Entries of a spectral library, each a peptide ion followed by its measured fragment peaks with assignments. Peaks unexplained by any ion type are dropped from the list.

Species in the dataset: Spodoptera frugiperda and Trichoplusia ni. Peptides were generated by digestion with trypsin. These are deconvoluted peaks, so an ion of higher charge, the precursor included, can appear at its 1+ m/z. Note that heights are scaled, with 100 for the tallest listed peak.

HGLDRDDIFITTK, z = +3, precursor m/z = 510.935
120.081 30 imm. F
129.102 12 y1-H2O
130.086 12 y1-NH3
147.113 16 y1
248.161 10 y2
349.208 5 y3
642.329 4 b11^2
809.353 32 b7
922.439 23 b8
1069.508 60 b9
1182.600 8 b10
1265.631 23 b11-H2O
1393.739 29 y12
1530.787 100 precursor
Posterior probability: 99%

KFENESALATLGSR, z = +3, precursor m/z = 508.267
120.081 13 imm. F
173.091 3 internal-AT
175.119 4 y1
293.670 9 y6-H2O^2
302.146 4 y3-NH3
319.172 63 y3
350.212 5 y7-H2O^2
359.165 4 b6-H2O^2
432.257 45 y4
519.266 5 b4
533.304 82 y5
586.332 34 y6-H2O
604.343 86 y6
648.298 19 b5
699.417 18 y7-H2O
717.317 11 b6-H2O
717.437 23 y7
735.335 15 b6
770.443 3 y8-H2O
778.379 5 a7
788.348 8 b7-H2O
789.350 15 b7-NH3
806.370 100 b7
901.445 5 b8-H2O
919.454 38 b8
990.496 5 b9
1073.523 9 b10-H2O
Posterior probability: 99%

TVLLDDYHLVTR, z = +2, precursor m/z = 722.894
136.076 6 imm. Y
173.129 57 a2
175.119 6 y1
199.181 5 internal-LL-CO
201.124 51 b2
213.161 2 internal-VL
227.177 2 internal-LL
276.167 7 y2
314.207 18 b3
342.203 2 internal-LLD
375.237 6 y3
394.727 2 y6^2
452.235 2 y7^2
488.321 8 y4
509.755 5 y8^2
625.376 13 y5
788.446 27 y6
903.465 31 y7
957.476 2 b8
1018.494 79 y8
1131.581 87 y9
1244.665 100 y10
1444.776 12 precursor
Posterior probability: 99%